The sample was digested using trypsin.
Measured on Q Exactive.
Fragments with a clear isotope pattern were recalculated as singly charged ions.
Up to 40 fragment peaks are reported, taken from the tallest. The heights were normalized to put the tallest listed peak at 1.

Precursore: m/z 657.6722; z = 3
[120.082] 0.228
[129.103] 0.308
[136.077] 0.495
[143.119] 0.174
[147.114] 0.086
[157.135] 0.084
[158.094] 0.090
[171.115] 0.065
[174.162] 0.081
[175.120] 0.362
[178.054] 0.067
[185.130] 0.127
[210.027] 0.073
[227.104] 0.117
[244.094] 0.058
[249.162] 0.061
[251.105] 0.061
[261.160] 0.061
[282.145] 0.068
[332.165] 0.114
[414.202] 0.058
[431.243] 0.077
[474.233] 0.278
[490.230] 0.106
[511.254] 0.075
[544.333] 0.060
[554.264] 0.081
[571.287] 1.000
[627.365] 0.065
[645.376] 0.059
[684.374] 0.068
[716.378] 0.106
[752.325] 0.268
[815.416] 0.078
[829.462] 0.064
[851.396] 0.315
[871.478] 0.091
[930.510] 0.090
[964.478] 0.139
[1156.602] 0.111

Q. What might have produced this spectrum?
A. GIDPPHVLTPEMIPPSDR
Assignment confidence: very strong, 99%
Next best: none

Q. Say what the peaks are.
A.
a_2 143.12
y_1-NH3 158.09
b_2 171.12
y_1 175.12
internal-PE 227.10
internal-PPS 282.15
internal-PPHV 431.24
y_4 474.23
y_5-NH3 554.26
y_5 571.29
internal-PPHVLT 645.38
y_6 684.37
b_7 716.38
y_7 815.42
b_8 829.46
b_9 930.51
b_11 1156.60

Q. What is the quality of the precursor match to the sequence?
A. The m/z should be 657.6717 in theory, so the error is +0.8 ppm.

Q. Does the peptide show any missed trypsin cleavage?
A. Count: 0.

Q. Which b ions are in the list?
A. b2, b7, b8, b9 and b11.